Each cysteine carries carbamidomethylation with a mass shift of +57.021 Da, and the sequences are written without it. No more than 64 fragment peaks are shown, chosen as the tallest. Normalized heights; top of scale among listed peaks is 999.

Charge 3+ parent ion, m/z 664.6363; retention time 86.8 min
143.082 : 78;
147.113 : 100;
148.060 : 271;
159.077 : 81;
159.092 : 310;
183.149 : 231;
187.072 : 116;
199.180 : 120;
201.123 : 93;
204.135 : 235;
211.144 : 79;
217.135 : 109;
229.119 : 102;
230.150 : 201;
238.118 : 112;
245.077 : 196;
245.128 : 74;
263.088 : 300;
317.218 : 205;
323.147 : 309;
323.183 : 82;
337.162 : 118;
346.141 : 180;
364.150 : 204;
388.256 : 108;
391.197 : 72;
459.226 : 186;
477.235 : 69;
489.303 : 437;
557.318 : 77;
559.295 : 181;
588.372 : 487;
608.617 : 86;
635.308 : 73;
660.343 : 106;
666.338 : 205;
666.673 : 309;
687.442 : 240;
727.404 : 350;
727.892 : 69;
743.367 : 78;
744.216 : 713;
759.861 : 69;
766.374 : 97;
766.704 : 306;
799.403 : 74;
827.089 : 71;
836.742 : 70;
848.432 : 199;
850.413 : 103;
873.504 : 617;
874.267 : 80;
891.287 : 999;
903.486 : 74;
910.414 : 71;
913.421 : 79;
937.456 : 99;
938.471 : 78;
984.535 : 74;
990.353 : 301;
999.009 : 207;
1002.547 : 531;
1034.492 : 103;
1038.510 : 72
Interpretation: (+43.01)-CHGCGEFVEGEVVTALGK
Conf.: 99%
Could also be: n/a
PTMs: carbamylation on the N-terminus | Molecular formula: C83H130N24O29S2 | Monoisotopic mass: 1990.8877 Da | Precursor mass error: -0.3 ppm | Intensity explained: 45% | Source protein: Actin-binding LIM protein 1 (ABLIM1, O14639) | Taxon: Homo sapiens | Neutral mass: 1990.887 Da | Stretches of unproven order: C1-E6, G10-E11
Labelled peaks:
  147.113 y(1)
  159.077 internal-GE-28
  187.072 internal-GE
  201.123 internal-VT
  204.135 y(2)
  229.119 internal-VE
  317.218 y(3)
  388.256 y(4)
  489.303 y(5)
  588.372 y(6)
  687.442 y(7)
  744.216 b(6)
  873.504 y(9)
  891.287 b(7)
  984.535 y(10)-18
  990.353 b(8)
  1002.547 y(10)

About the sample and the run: Species of origin: Homo sapiens. Sample details: strain: U2OS; extract: His10-SUMO-2 conjugate purification (denaturing). Digest: trypsin. Fragmentation technique: HCD.